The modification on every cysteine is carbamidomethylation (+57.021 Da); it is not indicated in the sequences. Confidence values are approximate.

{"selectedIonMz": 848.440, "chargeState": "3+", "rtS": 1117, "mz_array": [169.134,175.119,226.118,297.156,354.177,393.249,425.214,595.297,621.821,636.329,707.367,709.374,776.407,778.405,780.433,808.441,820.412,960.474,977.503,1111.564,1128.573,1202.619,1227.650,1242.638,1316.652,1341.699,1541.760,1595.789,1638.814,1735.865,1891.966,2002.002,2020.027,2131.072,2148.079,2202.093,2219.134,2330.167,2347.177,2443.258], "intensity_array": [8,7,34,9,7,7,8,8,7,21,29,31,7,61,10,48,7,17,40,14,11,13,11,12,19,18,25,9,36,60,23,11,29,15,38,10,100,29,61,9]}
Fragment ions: a2 (169.134) | y1 (175.119) | int PQ (226.118) | int PQA (297.156) | int PQQ (354.177) | int PQAQ (425.214) | int PQAQQR (709.374) | b7 (808.441) | y10-NH3 (960.474) | y10 (977.503) | y12 (1202.619) | b11 (1227.650) | y14 (1316.652) | b13 (1341.699) | y16 (1541.760) | y17 (1638.814) | y18 (1735.865) | y19 (1891.966) | y20-H2O (2002.002) | y20 (2020.027) | y21-NH3 (2131.072) | y21 (2148.079) | y22-NH3 (2202.093) | y22 (2219.134) | y23-NH3 (2330.167) | y23 (2347.177)
Candidates:
1. VPQAQQRPPPQGGPQQTAASTTAAR | 95%
Calculated monoisotopic mass: 2542.3000 Da; Share of listed intensity explained: 77%; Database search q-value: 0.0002; Neutral mass: 2542.298 Da

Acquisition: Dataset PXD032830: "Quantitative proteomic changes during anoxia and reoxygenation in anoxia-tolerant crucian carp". Sample details: organism: Carassius carassius. Proteolysis was carried out with trypsin. Spectra were acquired on Q Exactive.